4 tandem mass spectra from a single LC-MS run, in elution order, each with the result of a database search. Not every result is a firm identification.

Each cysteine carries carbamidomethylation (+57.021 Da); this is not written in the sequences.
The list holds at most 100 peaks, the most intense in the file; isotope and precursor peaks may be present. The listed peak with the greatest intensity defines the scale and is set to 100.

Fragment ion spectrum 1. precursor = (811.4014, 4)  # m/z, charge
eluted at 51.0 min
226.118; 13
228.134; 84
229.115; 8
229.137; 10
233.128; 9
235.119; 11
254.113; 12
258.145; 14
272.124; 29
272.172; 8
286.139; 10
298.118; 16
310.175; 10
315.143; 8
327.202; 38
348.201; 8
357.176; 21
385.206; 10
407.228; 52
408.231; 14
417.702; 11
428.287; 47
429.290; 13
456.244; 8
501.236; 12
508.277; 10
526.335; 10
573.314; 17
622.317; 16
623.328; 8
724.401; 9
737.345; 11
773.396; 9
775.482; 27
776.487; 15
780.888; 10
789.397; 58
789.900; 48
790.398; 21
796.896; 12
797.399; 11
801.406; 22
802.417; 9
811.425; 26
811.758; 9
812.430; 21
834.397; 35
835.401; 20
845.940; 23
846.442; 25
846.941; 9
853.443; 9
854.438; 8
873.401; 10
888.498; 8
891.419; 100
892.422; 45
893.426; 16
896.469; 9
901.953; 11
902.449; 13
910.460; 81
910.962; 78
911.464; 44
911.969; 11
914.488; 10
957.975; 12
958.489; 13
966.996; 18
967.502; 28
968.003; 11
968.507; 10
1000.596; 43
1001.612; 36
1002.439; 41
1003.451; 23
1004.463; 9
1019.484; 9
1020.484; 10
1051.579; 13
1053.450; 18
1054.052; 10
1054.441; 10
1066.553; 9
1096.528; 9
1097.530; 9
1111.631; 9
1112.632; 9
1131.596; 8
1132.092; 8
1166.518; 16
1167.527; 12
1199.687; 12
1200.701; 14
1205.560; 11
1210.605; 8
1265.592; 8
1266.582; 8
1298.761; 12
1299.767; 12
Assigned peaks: nothing assigned
Candidate peptides: no confident match
Part of the spectrum fits: TTSINFQGNGIVAQPQPHIPALK/3 at m/z 811.11, with y4 428.29, y7 775.48, y9 1000.60, y11 1199.69, y12 1298.76

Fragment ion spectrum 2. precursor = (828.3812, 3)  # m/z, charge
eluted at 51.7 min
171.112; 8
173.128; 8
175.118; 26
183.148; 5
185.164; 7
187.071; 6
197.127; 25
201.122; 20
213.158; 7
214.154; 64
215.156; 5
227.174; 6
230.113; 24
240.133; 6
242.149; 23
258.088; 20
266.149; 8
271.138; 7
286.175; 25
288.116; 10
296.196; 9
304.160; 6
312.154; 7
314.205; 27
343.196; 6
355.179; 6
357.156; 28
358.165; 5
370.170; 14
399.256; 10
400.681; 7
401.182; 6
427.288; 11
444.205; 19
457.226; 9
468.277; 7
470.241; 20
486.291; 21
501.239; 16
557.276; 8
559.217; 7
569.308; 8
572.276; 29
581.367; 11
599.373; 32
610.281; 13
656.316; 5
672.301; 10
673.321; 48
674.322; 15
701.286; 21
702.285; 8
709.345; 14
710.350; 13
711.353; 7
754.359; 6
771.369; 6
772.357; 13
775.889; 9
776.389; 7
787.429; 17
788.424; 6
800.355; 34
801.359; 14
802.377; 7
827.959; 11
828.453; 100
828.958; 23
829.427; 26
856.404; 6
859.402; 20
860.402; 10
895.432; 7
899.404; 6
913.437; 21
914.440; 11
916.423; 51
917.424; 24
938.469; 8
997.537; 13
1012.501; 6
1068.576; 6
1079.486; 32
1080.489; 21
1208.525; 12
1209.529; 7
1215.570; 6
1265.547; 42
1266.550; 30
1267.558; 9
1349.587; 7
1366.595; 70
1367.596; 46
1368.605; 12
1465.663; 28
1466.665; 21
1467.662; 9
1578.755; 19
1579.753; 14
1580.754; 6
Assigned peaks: nothing assigned
Candidate peptides: no confident match

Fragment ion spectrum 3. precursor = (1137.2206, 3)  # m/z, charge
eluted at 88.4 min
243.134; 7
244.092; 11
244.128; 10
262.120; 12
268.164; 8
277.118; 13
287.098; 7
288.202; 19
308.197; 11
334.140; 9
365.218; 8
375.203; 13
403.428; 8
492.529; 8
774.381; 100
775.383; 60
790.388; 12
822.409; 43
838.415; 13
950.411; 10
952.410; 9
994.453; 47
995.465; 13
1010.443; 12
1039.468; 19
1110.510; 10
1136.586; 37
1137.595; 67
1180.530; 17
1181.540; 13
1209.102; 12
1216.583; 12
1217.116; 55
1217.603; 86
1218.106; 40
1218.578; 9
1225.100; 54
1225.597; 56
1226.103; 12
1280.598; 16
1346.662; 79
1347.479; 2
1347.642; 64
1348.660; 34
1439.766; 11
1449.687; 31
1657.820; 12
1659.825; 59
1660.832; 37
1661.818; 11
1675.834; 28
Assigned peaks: nothing assigned
Candidate peptides: unidentified

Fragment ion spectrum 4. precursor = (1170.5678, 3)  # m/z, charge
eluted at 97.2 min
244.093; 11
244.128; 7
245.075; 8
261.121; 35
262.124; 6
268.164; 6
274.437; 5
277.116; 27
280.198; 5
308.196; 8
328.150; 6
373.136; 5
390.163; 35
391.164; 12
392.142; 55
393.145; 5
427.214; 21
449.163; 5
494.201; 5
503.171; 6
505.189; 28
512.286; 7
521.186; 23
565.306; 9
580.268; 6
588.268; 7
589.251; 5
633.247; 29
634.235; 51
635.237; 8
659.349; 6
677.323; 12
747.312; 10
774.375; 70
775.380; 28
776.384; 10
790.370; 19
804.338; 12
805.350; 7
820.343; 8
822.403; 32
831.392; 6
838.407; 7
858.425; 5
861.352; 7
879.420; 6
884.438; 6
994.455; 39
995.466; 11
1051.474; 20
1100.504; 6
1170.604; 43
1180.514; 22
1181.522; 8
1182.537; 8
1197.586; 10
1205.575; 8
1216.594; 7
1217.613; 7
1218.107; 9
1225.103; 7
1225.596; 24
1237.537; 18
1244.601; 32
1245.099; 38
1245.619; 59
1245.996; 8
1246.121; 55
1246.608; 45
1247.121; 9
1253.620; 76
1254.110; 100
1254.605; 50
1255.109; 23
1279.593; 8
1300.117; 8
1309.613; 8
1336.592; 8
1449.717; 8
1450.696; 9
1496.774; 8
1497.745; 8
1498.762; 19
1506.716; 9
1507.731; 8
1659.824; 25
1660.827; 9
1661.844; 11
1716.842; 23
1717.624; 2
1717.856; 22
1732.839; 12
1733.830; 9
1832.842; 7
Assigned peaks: nothing assigned
Candidate peptides: no peptide assigned

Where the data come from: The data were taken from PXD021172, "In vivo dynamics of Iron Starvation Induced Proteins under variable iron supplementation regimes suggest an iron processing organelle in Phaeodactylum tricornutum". Species of origin: Phaeodactylum tricornutum. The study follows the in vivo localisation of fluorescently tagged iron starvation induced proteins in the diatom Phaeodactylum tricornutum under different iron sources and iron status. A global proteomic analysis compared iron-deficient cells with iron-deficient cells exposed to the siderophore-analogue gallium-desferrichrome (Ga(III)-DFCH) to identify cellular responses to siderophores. The sample: material: cells. Protein digestion was performed with trypsin. Spectra were acquired on Q Exactive Plus.